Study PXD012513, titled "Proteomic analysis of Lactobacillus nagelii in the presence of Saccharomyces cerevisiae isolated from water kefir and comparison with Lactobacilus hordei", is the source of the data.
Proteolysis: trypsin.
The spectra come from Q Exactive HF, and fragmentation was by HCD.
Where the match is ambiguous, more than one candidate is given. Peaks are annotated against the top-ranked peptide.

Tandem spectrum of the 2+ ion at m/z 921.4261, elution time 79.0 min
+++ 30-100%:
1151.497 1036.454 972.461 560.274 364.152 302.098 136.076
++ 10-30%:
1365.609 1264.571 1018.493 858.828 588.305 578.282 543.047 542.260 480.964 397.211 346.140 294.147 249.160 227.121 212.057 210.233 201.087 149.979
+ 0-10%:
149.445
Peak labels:
m/z 136.076: imm. Y
m/z 201.087: b2
m/z 294.147: y2
m/z 346.140: b3-H2O
m/z 364.152: b3
m/z 560.274: b5-H2O
m/z 578.282: b5
m/z 972.461: y9-CH4SO
m/z 1036.454: y9
m/z 1151.497: y10
m/z 1264.571: y11
m/z 1365.609: y12
Call: EAYLTLDPDNTSLDM[Oxidation]K
Confidence: high, 90%
Error: -1.3 ppm
Explained intensity: 63%
Bonds covered: 7 of 15
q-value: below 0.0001
From protein: Aminopeptidase (BSQ49_00620, A0A3S6QR89)
Measured neutral mass: 1840.838 Da